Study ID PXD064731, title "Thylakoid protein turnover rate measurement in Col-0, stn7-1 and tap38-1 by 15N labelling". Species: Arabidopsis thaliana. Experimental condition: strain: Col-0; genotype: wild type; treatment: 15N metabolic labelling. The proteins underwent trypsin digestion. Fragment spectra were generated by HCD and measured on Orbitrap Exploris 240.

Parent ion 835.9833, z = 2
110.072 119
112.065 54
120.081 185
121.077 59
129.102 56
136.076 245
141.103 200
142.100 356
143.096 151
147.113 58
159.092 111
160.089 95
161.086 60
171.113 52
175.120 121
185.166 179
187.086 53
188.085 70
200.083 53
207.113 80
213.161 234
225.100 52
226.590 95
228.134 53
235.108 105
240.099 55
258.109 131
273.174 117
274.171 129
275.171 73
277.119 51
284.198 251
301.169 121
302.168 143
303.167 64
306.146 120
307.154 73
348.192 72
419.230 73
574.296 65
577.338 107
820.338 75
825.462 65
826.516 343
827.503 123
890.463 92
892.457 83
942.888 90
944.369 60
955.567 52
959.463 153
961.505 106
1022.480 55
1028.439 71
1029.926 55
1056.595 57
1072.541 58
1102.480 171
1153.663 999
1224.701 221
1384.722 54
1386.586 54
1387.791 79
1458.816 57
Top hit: VLAYAPTEPILVQTR
Confidence in the match: near certain, 99%
Chemical formula: C77H127N19O22 | Monoisotopic mass: 1669.9403 Da | Error: +7.0 ppm | Explained intensity: 40% | Bond coverage: 7 of 14 | Residues the ladder does not order: V1-L2, P6-T7, P9-T14
Peak annotations: 175.120 y1, 826.516 y7, 955.567 y8, 1153.663 y10, 577.338 y10++, 1224.701 y11, 1458.816 y13, 213.161 b2, 284.198 b3, 185.166 a2, 306.146 AYA internal, 348.192 LAY internal, 419.230 LAYA internal, 136.076 imm(Y)